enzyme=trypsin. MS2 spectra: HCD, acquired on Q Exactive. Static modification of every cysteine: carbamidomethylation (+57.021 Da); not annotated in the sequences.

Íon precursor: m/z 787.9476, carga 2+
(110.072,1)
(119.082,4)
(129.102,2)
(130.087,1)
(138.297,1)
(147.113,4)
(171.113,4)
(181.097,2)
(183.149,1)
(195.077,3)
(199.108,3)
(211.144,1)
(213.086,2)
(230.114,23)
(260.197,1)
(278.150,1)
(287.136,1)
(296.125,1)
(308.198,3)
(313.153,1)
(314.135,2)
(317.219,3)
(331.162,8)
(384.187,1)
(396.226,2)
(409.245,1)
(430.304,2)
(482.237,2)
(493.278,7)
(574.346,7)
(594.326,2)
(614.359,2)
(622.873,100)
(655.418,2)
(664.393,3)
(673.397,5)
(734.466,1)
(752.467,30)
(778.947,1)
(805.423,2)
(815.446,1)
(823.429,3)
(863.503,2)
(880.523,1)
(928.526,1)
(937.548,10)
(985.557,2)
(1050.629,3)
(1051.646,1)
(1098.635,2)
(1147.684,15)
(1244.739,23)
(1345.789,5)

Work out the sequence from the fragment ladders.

The precursor m/z of 787.9476 at charge 2+ translates to a neutral mass of 1573.881 Da.

y ladder, read from the C-terminal end, beginning with water plus a proton (19.018):
y1 147.113: +128.095 = K
y2 260.197: +113.084 = L/I
y3 317.219: +57.022 = G
y4 430.304: +113.085 = L/I
y6 655.418: +225.114 = a gap (could be P + Q, in either order)
y7 752.467: +97.049 = P
y8 880.523: +128.056 = Q
y9 937.548: +57.025 = G
y10 1050.629: +113.081 = L/I
y11 1147.684: +97.055 = P
y12 1244.739: +97.055 = P
y13 1345.789: +101.050 = T
From the end of the y ladder to the whole peptide (MH+): 229.10 = a gap (could be Q + T, in either order)

Take a proton (1.007) as the start and read the b series from the N-terminus:
b2 230.114: +229.107 = a gap (could be Q + T, in either order)
b3 331.162: +101.048 = T
b? 823.429: +492.267 = an unassigned stretch

From these steps alone: [229.107 Da]TPPLGQP[225.114 Da]LGLK. L = Leu or Ile.

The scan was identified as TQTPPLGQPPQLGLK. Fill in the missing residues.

TQ accounts for the 229.107 gap (calc. 229.106).
PQ accounts for the 225.114 gap (calc. 225.111).
Peptide mass: 1573.883 Da (calculated).

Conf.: 99%
Assignments: y1-H2O 129.102 | y1-NH3 130.087 | y1 147.113 | int. LG 171.113 | int. TP-H2O 181.097 | int. PL-CO 183.149 | int. TP 199.108 | int. PL 211.144 | b2-NH3 213.086 | b2 230.114 | y2 260.197 | int. PPL 308.198 | b3-H2O 313.153 | b3-NH3 314.135 | y3 317.219 | b3 331.162 | int. PLGQ 396.226 | int. TPPL 409.245 | y4 430.304 | int. PPLGQ 493.278 | y11++ 574.346 | y12-NH3++ 614.359 | y12++ 622.873 | y6 655.418 | y13-H2O++ 664.393 | y13++ 673.397 | y7 752.467 | precursor-H2O++ 778.947 | b8-H2O 805.423 | b8 823.429 | y8-NH3 863.503 | y8 880.523 | y9 937.548 | y10 1050.629 | y11 1147.684 | y12 1244.739 | y13 1345.789